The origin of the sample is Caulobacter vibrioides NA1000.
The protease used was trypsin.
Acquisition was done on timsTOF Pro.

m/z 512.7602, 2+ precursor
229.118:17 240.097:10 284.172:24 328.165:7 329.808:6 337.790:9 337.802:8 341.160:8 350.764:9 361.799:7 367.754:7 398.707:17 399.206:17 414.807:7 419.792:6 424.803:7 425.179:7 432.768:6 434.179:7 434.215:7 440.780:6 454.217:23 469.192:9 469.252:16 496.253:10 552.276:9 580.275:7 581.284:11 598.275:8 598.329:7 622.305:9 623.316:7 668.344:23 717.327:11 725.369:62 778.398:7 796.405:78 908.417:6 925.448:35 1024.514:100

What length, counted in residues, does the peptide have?
Length: 10 residues.

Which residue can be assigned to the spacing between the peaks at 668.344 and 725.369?
The peaks are 57.025 apart, matching glycine (G) with residue mass 57.021.

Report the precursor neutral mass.
Result 1023.506 Da; calc: (m/z − 1.00728) × 2.

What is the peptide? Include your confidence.
VEAGAQGQHK (confidence 99%)

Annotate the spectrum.
prec 1024.51
y8 796.41
y7 725.37
y9 925.45
y2 284.17
y6 668.34
b2 229.12
y8^2 isotope 399.21
y8^2 398.71
y4 469.25
y9-NH3 908.42

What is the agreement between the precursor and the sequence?
-3.8 ppm, based on a calculated m/z of 512.7622.

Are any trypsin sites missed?
No missed cleavages.

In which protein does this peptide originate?
GNAT family N-acetyltransferase (CCNA_02239, A0A0H3C9C0), residues 327 to 336.